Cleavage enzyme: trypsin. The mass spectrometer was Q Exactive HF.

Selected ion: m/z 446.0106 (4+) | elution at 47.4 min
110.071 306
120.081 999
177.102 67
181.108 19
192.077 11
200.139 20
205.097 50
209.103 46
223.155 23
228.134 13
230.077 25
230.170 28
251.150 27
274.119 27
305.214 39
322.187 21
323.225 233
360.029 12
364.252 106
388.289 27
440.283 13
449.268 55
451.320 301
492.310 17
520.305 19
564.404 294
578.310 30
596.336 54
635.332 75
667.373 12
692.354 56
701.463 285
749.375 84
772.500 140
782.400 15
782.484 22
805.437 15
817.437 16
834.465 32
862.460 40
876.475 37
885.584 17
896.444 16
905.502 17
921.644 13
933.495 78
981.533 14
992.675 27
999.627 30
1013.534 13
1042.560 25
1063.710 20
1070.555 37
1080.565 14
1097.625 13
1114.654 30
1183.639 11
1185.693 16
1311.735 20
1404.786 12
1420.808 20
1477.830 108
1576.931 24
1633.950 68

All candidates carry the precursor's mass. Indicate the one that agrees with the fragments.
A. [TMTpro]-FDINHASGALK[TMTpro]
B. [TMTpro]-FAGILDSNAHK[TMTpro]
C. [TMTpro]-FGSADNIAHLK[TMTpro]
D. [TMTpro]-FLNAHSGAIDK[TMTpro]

It is C, [TMTpro]-FGSADNIAHLK[TMTpro]. Series b and y, matched ions: 2 for A, 1 for B, 13 for C and 1 for D.

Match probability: 99%
Ions assigned:
451.320 → y1+
564.404 → y2+
701.463 → y3+
772.500 → y4+
885.584 → y5+
999.627 → y6+
1114.654 → y7+
1185.693 → y8+
596.336 → b3+
667.373 → b4+
782.400 → b5+
896.444 → b6+
1080.565 → b8+
1097.625 → y7-NH3+
1311.735 → y10-H2O+
181.108 → AH-CO internal
200.139 → NI-CO internal
209.103 → AH internal
223.155 → HL-CO internal
228.134 → NI internal
230.077 → DN internal
251.150 → HL internal
322.187 → IAH internal
110.071 → H immonium
120.081 → F immonium
305.214 → cleaved tag